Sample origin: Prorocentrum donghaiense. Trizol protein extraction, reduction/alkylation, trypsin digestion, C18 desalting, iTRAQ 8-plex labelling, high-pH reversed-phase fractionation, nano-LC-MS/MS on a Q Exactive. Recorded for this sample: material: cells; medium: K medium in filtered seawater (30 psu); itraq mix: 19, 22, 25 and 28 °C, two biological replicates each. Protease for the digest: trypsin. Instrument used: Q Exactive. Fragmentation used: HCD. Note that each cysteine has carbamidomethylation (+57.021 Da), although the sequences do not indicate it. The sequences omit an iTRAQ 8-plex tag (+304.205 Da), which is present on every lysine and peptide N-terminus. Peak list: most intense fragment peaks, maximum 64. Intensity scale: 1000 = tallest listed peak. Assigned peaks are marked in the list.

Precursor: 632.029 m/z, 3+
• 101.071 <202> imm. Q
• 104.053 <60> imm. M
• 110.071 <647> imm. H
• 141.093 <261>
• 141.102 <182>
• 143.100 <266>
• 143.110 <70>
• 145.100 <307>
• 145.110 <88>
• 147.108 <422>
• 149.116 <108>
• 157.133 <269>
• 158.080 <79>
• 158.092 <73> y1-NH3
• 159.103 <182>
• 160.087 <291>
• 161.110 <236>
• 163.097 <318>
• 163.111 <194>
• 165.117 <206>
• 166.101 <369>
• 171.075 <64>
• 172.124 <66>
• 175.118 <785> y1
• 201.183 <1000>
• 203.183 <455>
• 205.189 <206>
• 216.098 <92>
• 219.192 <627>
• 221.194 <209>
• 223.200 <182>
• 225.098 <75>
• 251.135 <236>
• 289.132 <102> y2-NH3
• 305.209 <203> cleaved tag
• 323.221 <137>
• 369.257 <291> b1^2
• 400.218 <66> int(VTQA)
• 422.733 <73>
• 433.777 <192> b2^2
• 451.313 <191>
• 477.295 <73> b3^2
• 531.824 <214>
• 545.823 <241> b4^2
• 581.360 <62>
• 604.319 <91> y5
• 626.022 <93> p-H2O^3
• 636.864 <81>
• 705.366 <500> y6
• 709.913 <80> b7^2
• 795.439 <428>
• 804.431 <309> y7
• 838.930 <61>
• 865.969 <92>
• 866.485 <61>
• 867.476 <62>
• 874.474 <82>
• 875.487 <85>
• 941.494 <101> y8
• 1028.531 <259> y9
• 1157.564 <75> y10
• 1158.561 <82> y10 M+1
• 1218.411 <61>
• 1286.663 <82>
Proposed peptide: KESHVTQAVMR
Confidence: confident, 99%
PTMs: only the fixed ones
Intensity explained: 34%
Cleavages seen: 8 of 10
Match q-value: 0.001
Protein match: Uncharacterized protein (PCOR1329_LOCUS62334, A0ABN9VY65)
Location: 168-178
Neutral mass: 1893.065 Da
Residues the ladder does not order: A8-M10